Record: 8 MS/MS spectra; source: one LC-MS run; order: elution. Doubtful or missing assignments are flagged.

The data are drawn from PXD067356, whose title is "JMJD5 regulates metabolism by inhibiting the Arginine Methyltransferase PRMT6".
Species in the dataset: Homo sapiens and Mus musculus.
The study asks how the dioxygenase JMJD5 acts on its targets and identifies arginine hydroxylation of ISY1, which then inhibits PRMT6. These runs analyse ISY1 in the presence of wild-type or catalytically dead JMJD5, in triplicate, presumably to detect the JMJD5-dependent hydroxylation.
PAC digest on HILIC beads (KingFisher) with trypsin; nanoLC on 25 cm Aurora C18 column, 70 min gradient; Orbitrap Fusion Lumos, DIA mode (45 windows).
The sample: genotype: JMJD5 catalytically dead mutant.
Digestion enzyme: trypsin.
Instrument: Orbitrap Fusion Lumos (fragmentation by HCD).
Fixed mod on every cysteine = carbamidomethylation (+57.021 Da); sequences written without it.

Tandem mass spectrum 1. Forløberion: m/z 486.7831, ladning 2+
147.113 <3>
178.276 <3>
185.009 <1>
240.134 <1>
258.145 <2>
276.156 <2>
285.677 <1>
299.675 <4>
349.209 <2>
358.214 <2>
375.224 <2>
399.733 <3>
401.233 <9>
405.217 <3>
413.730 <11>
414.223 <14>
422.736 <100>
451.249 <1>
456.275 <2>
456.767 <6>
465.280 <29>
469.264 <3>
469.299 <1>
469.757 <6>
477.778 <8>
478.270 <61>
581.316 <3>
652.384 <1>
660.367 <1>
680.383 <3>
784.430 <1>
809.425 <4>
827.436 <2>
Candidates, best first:
  (carb)-LRREVEK - 85%
Backbone bonds with an ion: 5 of 6
Fragment matches: 147.113 is y1, 276.156 is y2, 375.224 is y3, 660.367 is y5, 469.299 is b3, 299.675 is b4++, 349.209 is b5++, 413.730 is b6++, 258.145 is y2-H2O, 399.733 is y6-H2O++, 581.316 is b4-NH3, 680.383 is b5-NH3, 809.425 is b6-NH3, 405.217 is b6-NH3++, 477.778 is p-H2O++, 478.270 is p-NH3++

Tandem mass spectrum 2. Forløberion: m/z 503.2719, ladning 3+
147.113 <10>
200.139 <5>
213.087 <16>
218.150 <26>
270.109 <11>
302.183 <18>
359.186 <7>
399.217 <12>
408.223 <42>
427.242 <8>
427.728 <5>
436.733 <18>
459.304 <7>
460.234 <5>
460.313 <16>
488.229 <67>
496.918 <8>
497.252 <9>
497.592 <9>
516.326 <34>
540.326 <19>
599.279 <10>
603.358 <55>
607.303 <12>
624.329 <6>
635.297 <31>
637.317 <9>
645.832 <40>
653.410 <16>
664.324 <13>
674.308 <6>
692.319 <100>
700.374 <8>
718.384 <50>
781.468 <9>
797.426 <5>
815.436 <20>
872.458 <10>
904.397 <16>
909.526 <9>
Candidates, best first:
  (carb)-QRVLIQQHEDAK - 75%
Fragment matches: 147.113 is y1, 218.150 is y2, 599.279 is y5, 427.242 is b3, 540.326 is b4, 653.410 is b5, 781.468 is b6, 909.526 is b7, 645.832 is b10++, 200.139 is y2-H2O, 637.317 is b10-NH3++, 497.592 is p-NH3+++

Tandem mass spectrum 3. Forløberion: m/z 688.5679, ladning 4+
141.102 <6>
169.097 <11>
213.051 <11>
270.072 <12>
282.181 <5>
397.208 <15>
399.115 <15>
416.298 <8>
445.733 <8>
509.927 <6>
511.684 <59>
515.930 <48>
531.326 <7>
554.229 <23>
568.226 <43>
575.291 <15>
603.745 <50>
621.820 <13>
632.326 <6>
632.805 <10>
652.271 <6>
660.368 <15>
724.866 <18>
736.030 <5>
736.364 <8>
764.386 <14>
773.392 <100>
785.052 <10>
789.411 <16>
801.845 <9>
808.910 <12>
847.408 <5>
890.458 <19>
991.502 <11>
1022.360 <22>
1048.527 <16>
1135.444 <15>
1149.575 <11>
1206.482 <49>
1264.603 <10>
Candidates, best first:
  DN(-nh3)GEFSHHDLAPALDTGTTEEDRLK - 70%
Fragment matches: 416.298 is y3, 531.326 is y4, 660.368 is y5, 789.411 is y6, 890.458 is y7, 445.733 is y7++, 991.502 is y8, 1048.527 is y9, 1149.575 is y10, 575.291 is y10++, 1264.603 is y11, 632.805 is y11++, 724.866 is y13++, 773.392 is y14++, 515.930 is y14+++, 808.910 is y15++, 736.030 is y20+++, 785.052 is y21+++, 213.051 is b2, 270.072 is b3, 399.115 is b4, 1022.360 is b9, 511.684 is b9++, 1135.444 is b10, 568.226 is b10++, 1206.482 is b11, 603.745 is b11++, 652.271 is b12++, 801.845 is b15++, 764.386 is y14-H2O++, 141.102 is internal-AP-CO, 169.097 is internal-AP, 282.181 is internal-LAP, 397.208 is internal-DLAP, 736.364 is y20+++ isotope

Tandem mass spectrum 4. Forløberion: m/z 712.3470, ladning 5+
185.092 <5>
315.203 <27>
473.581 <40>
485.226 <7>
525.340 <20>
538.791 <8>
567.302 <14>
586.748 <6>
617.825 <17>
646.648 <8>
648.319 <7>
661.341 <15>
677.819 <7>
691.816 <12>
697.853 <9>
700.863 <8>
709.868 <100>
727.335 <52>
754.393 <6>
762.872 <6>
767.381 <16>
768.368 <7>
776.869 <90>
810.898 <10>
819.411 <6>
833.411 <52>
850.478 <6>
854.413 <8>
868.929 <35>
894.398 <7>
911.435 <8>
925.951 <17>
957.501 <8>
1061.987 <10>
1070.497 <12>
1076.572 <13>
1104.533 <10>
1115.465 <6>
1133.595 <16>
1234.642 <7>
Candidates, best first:
  (carb)-DHRFEYSHGPIAVLANSSDPSTGPESTHPLPAK - 30%
Fragment matches: 315.203 is y3, 525.340 is y5, 850.478 is y8, 1076.572 is y10, 538.791 is y10++, 1133.595 is y11, 567.302 is y11++, 1234.642 is y12, 617.825 is y12++, 661.341 is y13++, 709.868 is y14++, 473.581 is y14+++, 767.381 is y15++, 810.898 is y16++, 854.413 is y17++, 911.435 is y18++, 1115.465 is b8, 586.748 is b9++, 691.816 is b11++, 727.335 is b12++, 485.226 is b12+++, 776.869 is b13++, 833.411 is b14++, 868.929 is b15++, 925.951 is b16++, 646.648 is b17+++, 1070.497 is b19++, 700.863 is y14-H2O++, 1061.987 is b19-NH3++, 185.092 is internal-PS

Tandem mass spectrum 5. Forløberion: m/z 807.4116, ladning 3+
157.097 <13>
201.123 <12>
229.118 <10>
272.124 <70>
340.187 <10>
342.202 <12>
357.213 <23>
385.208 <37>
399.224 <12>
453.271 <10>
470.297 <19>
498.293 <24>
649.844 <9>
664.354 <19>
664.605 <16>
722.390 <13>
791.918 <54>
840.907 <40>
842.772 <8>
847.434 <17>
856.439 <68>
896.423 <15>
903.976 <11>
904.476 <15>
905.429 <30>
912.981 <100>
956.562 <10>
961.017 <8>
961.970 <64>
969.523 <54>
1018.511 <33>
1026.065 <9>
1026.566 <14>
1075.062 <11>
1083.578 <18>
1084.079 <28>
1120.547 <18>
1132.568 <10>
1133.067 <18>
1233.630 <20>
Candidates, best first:
  GVDLLLEGVQGESS(ph)PTRREAVK - 55%
  GVDLLLEGVQGES(ph)SPTRREAVK - 20%
Positional isomers that this scan does not fully resolve.
Fragment matches (best match): 956.562 is y8, 840.907 is y15++, 905.429 is y16++, 961.970 is y17++, 1018.511 is y18++, 1075.062 is y19++, 1132.568 is y20++, 157.097 is b2, 272.124 is b3, 385.208 is b4, 498.293 is b5, 649.844 is y12-H3PO4++, 791.918 is y15-H3PO4++, 856.439 is y16-H3PO4++, 896.423 is y16-H2O++, 912.981 is y17-H3PO4++, 969.523 is y18-H3PO4++, 1026.065 is y19-H3PO4++, 1083.578 is y20-H3PO4++, 357.213 is a4, 470.297 is a5, 201.123 is internal-DL-CO, 229.118 is internal-DL, 342.202 is internal-DLL, 399.224 is internal-LEGV, 1026.566 is y19-H3PO4++ isotope, 1084.079 is y20-H3PO4++ isotope, 1133.067 is y20++ isotope

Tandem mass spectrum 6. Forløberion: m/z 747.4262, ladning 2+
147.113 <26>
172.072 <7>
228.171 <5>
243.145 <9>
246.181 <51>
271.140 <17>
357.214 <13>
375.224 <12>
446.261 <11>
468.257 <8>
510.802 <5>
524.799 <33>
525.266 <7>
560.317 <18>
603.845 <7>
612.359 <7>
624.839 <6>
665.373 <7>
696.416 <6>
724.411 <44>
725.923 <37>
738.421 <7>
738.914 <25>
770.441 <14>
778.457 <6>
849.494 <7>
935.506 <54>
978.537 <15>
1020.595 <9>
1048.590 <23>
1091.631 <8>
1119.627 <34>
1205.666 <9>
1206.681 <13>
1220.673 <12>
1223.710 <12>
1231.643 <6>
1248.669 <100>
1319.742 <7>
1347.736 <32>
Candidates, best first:
  (carb)-GAVPRSIPNLAEVK - 85%
Backbone bonds with an ion: 8 of 13
Organism: Homo sapiens
Fragment matches: 147.113 is y1, 246.181 is y2, 375.224 is y3, 446.261 is y4, 770.441 is y7, 1223.710 is y11, 612.359 is y11++, 172.072 is b2, 271.140 is b3, 724.411 is b7, 935.506 is b9, 468.257 is b9++, 1048.590 is b10, 524.799 is b10++, 1119.627 is b11, 560.317 is b11++, 1248.669 is b12, 624.839 is b12++, 1347.736 is b13, 228.171 is y2-H2O, 357.214 is y3-H2O, 1206.681 is y11-NH3, 603.845 is y11-NH3++, 1231.643 is b12-NH3, 665.373 is b13-H2O++, 243.145 is a3, 696.416 is a7, 1020.595 is a10, 1091.631 is a11, 1220.673 is a12, 1319.742 is a13, 738.421 is p-H2O++, 738.914 is p-NH3++, 525.266 is internal-PNLAE

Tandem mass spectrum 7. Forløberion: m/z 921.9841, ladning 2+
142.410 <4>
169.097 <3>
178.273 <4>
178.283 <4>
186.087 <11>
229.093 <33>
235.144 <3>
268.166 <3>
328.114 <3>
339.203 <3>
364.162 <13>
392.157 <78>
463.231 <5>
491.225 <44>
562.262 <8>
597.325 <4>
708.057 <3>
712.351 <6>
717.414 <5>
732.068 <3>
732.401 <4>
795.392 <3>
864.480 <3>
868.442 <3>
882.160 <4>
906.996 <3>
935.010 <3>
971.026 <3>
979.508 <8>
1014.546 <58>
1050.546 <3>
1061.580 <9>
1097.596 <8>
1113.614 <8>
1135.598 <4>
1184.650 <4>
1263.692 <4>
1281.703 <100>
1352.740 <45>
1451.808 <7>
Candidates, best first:
  (carb)-GQYVAPAVPAESLVDGVK - 40%
Fragment matches: 717.414 is y7, 1014.546 is y10, 1113.614 is y11, 1184.650 is y12, 1281.703 is y13, 1352.740 is y14, 1451.808 is y15, 229.093 is b2, 392.157 is b3, 491.225 is b4, 562.262 is b5, 1263.692 is y13-H2O, 979.508 is b10-H2O, 364.162 is a3, 463.231 is a4, 169.097 is internal-AP, 268.166 is internal-VAP, 339.203 is internal-VAPA, 597.325 is internal-PAESLV

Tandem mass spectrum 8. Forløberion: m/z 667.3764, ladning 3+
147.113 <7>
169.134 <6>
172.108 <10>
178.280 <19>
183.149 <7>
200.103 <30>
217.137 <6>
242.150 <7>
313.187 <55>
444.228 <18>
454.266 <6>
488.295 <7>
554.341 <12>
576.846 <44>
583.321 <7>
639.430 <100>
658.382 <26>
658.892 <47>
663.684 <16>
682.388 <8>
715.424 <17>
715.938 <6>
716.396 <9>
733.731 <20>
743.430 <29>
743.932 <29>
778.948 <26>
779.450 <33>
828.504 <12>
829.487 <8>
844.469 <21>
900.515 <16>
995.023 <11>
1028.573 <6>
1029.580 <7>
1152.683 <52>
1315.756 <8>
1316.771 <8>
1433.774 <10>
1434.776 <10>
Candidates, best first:
  (carb)-GVLMAGLYPNLIQVRQGK - 90%
Backbone bonds with an ion: 10 of 17
Fragment matches: 147.113 is y1, 488.295 is y4, 715.424 is y6, 828.504 is y7, 1152.683 is y10, 576.846 is y10++, 1315.756 is y11, 658.382 is y11++, 743.430 is y13++, 778.948 is y14++, 844.469 is y15++, 200.103 is b2, 313.187 is b3, 444.228 is b4, 172.108 is a2, 242.150 is internal-IQ, 743.932 is y13++ isotope, 779.450 is y14++ isotope